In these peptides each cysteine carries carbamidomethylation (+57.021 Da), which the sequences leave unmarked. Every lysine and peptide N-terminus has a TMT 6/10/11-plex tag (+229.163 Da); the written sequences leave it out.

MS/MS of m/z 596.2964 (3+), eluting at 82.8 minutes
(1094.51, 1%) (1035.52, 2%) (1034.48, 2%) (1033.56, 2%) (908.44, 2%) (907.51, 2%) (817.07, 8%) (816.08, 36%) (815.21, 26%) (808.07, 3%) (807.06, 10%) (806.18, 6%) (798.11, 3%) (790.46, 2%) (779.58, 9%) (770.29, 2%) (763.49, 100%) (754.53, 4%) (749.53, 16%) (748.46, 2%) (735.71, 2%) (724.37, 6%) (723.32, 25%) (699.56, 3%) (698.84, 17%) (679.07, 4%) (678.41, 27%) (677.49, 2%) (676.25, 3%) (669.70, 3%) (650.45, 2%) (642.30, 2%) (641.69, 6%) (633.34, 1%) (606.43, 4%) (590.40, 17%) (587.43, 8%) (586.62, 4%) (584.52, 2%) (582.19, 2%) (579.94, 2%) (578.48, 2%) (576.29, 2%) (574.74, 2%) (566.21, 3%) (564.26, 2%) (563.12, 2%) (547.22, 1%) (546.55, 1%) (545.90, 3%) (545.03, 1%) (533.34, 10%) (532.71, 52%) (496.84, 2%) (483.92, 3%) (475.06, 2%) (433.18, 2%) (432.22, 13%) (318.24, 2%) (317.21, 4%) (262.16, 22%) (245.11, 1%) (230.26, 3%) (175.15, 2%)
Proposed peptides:
1. SDCKDFANESR [firm]
Calculated monoisotopic mass: 1785.8721 Da
Error: -2.7 ppm
Explained intensity: 59%
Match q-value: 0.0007
From protein: Heat shock protein 75 kDa, mitochondrial (Trap1, Q5XHZ0)
Location: 261-271
Taxon: Rattus norvegicus
Annotation:
* 262.16 = y2
* 317.21 = b1
* 432.22 = b2
* 433.18 = b2 isotope
* 532.71 = b5^2+
* 564.26 = a3
* 576.29 = y5
* 590.40 = p-H2O^3+
* 606.43 = b6^2+
* 678.41 = y9^2+
* 698.84 = b8^2+
* 723.32 = y6
* 724.37 = y6 isotope
* 763.49 = b9^2+
* 807.06 = b10^2+

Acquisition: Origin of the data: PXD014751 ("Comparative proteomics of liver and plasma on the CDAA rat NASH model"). The sample comes from Rattus norvegicus. Protein cleavage by trypsin. Mass spectrometer: Orbitrap Fusion Lumos. Fragmentation method: CID. The fragment scans are low resolution (about ±0.5 m/z).